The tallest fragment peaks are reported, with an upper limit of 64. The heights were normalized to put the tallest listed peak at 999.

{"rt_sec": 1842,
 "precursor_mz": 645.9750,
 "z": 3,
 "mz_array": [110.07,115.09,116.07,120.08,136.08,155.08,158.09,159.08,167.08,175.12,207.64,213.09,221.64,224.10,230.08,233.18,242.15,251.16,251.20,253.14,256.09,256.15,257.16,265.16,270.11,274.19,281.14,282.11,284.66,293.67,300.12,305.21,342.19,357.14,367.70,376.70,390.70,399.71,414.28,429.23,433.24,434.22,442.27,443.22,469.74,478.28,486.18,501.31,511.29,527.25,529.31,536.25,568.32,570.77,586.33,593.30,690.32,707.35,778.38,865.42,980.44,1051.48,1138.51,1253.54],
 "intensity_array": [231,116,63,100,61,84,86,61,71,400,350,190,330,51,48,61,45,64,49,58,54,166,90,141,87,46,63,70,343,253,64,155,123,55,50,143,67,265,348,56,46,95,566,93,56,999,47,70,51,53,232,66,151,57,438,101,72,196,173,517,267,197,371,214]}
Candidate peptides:
1) (tmtpro)-HSGPN(deam)SADSANDGFVR [0.99]
PTMs: a TMTpro tag on the N-terminus and deamidation on N5
Intensity explained: 86%
Bond coverage: 14 of 15
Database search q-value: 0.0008
Protein: Heterogeneous nuclear ribonucleoprotein F (HNRNPF, P52597)
Organism: Homo sapiens
Measured neutral mass: 1934.903 Da
Matched peaks: 175.12 is y1; 274.19 is y2; 478.28 is y4; 593.30 is y5; 707.35 is y6; 778.38 is y7; 865.42 is y8; 980.44 is y9; 1051.48 is y10; 1138.51 is y11; 1253.54 is y12; 442.27 is b1; 221.64 is b1(2+); 529.31 is b2; 265.16 is b2(2+); 586.33 is b3; 293.67 is b3(2+); 342.19 is b4(2+); 399.71 is b5(2+); 443.22 is b6(2+); 536.25 is b8(2+); 158.09 is y1-17; 257.16 is y2-17; 690.32 is y6-17; 511.29 is b2-18; 256.15 is b2-18(2+); 568.32 is b3-18; 284.66 is b3-18(2+); 390.70 is b5-18(2+); 434.22 is b6-18(2+); 469.74 is b7-18(2+); 527.25 is b8-18(2+); 570.77 is b9-18(2+); 414.28 is a1; 501.31 is a2; 155.08 is internal-GP; 159.08 is internal-SA; 213.09 is internal-PN(deam); 230.08 is internal-ND; 270.11 is internal-GPN(deam); 282.11 is internal-PN(deam)S-18; 300.12 is internal-PN(deam)S; 357.14 is internal-SGPN(deam); 486.18 is internal-PN(deam)SAD; 110.07 is H immonium; 120.08 is F immonium; 305.21 is whole tag

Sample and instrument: The analysed material came from Homo sapiens. The sample: strain: PC3; fraction: 18. Enzymatic digestion was performed using trypsin. Acquired on Q Exactive with HCD.